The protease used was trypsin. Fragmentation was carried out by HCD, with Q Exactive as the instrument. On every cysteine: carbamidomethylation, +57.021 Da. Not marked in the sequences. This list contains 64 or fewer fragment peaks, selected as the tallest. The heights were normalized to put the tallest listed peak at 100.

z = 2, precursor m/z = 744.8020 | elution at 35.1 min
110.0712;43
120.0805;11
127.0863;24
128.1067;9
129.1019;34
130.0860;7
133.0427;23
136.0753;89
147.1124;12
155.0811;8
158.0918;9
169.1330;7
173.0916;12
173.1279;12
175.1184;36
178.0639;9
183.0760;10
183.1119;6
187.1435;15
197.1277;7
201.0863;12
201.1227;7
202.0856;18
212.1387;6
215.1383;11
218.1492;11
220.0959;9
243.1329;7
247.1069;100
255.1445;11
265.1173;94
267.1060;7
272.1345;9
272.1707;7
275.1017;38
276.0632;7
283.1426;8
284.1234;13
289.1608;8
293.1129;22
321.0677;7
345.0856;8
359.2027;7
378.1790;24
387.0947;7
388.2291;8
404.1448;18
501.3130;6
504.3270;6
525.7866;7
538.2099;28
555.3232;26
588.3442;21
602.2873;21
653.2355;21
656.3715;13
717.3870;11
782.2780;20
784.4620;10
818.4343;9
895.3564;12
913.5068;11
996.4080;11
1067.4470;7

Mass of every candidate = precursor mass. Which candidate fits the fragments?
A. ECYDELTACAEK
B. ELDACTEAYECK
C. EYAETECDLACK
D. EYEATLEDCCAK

Result: D, EYEATLEDCCAK.

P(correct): 99%
Peaks accounted for: a_2 = 265.1173, imm(Y) = 136.0753, b_2-H2O = 275.1017, y_1-H2O = 129.1019, y_4 = 538.2099, y_3 = 378.1790, imm(C(cam)) = 133.0427, b_2 = 293.1129, y_5 = 653.2355, y_6 = 782.2780, b_3-H2O = 404.1448, y_7 = 895.3564, y_1 = 147.1124, y_2 = 218.1492, y_8 = 996.4080, y_1-NH3 = 130.0860, y_2-NH3 = 201.1227, y_9 = 1067.4470